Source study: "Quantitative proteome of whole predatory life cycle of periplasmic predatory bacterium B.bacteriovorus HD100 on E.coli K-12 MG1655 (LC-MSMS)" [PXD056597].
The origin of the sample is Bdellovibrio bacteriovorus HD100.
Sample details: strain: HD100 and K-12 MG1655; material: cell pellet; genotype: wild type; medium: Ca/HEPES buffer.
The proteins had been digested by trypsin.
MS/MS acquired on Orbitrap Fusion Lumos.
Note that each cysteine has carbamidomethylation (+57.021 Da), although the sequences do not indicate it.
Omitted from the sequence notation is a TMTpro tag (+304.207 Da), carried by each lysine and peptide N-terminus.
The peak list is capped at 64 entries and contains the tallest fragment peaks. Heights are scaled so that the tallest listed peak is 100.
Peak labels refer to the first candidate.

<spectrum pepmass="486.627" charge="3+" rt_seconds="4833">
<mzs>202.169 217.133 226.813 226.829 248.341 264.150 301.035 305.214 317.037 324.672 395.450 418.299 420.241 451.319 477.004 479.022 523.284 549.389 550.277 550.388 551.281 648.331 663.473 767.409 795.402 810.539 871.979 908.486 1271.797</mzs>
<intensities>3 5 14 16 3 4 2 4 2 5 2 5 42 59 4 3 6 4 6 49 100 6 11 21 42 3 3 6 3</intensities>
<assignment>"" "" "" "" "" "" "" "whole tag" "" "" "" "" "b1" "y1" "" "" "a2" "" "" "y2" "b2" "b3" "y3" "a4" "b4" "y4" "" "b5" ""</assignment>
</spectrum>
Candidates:
- DMPFLVK [near certain, 99%]
PTMs: only the fixed ones; Elemental formula: C56[13C]14H114N10[15N]4O16S; Theoretical neutral mass: 1456.8609 Da; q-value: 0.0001; Precursor neutral mass: 1456.859 Da